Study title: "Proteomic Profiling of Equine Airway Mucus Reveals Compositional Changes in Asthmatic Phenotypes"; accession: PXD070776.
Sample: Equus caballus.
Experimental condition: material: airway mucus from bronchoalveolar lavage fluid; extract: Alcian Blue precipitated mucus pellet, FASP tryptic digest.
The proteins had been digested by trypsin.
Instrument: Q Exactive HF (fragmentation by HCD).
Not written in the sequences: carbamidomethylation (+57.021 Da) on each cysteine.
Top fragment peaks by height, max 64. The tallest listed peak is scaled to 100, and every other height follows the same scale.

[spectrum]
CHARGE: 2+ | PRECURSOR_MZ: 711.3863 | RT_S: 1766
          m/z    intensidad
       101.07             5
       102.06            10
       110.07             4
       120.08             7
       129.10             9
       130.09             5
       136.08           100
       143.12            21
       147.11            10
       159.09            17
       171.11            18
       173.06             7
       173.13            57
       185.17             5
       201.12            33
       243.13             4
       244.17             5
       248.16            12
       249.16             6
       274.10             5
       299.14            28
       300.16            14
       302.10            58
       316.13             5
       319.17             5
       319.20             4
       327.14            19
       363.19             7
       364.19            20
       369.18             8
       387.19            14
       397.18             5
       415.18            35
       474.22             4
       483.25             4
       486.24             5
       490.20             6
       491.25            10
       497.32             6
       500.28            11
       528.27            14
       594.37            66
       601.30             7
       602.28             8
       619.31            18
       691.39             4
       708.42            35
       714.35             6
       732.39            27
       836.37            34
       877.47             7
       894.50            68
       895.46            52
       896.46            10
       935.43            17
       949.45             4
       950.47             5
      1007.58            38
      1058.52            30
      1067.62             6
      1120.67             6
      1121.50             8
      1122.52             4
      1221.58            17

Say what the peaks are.
y1: 147.11
y2: 244.17
y4: 497.32
y5: 594.37
y6: 708.42
y7: 894.50
y8: 1007.58
y9: 1120.67
b2: 173.06
b3: 302.10
b4: 415.18
b5: 528.27
b6: 714.35
y1-H2O: 129.10
y1-NH3: 130.09
y6-NH3: 691.39
y7-NH3: 877.47
b4-H2O: 397.18
a3: 274.10
a4: 387.19
a5: 500.28
internal-GEI: 300.16
Imm-E: 102.06
Imm-W: 159.09

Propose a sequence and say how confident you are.
N[+0.9840]GEIIWNPPRPK
Match probability: 98%

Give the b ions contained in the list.
b2, b3, b4, b5 and b6.

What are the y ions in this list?
y1, y2, y4, y5, y6, y7, y8 and y9.

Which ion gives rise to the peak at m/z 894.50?
At m/z 894.50 the ion is y7, which denotes the last 7 residues (WNPPRPK), charge 1+.

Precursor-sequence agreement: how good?
Calculated m/z: 711.3804; error: +8.3 ppm.